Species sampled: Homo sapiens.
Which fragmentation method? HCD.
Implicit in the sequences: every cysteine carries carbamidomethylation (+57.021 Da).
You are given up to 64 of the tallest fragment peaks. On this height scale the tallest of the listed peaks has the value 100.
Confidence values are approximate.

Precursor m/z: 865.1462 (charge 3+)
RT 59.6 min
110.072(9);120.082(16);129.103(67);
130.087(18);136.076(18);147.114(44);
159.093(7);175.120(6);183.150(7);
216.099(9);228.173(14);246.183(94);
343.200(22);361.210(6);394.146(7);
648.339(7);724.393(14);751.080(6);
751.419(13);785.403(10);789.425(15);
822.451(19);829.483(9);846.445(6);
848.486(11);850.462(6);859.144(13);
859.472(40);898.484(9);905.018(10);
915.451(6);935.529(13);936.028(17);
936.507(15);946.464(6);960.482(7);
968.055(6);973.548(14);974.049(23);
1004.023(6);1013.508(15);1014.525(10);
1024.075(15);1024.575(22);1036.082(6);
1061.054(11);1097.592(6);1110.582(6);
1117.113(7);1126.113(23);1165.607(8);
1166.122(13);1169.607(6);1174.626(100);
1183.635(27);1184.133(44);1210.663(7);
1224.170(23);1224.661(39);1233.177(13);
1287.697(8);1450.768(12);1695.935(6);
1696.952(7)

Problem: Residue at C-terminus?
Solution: Lysine (K)

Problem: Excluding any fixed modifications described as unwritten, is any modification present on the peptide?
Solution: No, there is none to report.

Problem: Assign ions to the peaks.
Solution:
147.114,y1 +K
246.183,y2 +V
361.210,y3 +D
724.393,y6 +LSY
1695.935,y14
848.486,y14^2
905.018,y15^2 +L
973.548,y16^2 +H
1024.075,y17^2 +T
1097.592,y18^2 +F
1126.113,y19^2 +G
751.080,y19^3
1183.635,y20^2 +D
789.425,y20^3
1233.177,y21^2 +V
822.451,y21^3
228.173,b2 +KV
343.200,b3 +D
648.339,b6 +GFT
785.403,b7 +H
898.484,b8 +L
751.419,b13^2
829.483,b14^2 +R
935.529,b16^2 +PD
1117.113,b19^2 +LSY
1174.626,b20^2 +D
1224.170,b21^2 +V
129.103,y1-18
130.087,y1-17
1224.661,y21-17^2
1165.607,b20-18^2
1166.122,b20-17^2
859.144,prec-18^3
859.472,prec-17^3
110.072,immonium H
120.082,immonium F
136.076,immonium Y
936.028,b16^2 13C
974.049,y16^2 13C
1024.575,y17^2 13C
1184.133,y20^2 13C
1696.952,y14 13C

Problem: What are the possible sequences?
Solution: KVDGFTHLYTLILRPDLSYDVK [0.99]